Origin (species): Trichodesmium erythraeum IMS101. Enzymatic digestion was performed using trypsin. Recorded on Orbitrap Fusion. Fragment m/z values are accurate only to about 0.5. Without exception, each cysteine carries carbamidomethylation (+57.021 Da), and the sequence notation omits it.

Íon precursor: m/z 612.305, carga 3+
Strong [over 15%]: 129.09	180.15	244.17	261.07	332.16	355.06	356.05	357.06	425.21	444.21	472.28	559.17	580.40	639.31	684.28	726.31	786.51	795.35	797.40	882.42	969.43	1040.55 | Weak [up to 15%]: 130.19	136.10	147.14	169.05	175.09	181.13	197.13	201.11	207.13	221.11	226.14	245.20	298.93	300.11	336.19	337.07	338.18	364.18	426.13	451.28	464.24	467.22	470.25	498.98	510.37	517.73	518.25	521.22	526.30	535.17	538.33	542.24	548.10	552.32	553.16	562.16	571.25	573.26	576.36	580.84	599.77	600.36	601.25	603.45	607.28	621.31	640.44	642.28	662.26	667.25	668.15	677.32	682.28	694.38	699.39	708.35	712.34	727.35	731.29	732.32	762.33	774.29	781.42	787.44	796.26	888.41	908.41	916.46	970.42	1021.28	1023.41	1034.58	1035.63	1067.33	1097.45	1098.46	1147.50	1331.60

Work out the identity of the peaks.
129.09 -> y1-H2O, 136.10 -> imm Y, 147.14 -> y1, 226.14 -> y2-H2O, 244.17 -> y2, 261.07 -> b2, 332.16 -> b3, 467.22 -> a4, 470.25 -> y4, 521.22 -> y10 2+, 571.25 -> b11 2+, 607.28 -> y5, 642.28 -> y12 2+, 667.25 -> b6, 677.32 -> y6-NH3, 694.38 -> y6, 781.42 -> y7, 795.35 -> b7, 882.42 -> y8, 969.43 -> y9, 970.42 -> y9 isotope, 1040.55 -> y10

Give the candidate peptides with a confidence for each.
IM(+15.99)AYGDQASTSSHLIPK
Reliability: high, 99%

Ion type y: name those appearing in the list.
y1, y2, y4, y5, y6, y7, y8, y9, y10 and y12.

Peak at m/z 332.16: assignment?
The m/z 332.16 peak is b3, meaning the first 3 residues (IMA), charge 1+.

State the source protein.
Phosphonate ABC transporter, periplasmic phosphonate-binding protein (Tery_0366, Q119I9), residues 148 to 164.

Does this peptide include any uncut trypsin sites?
None.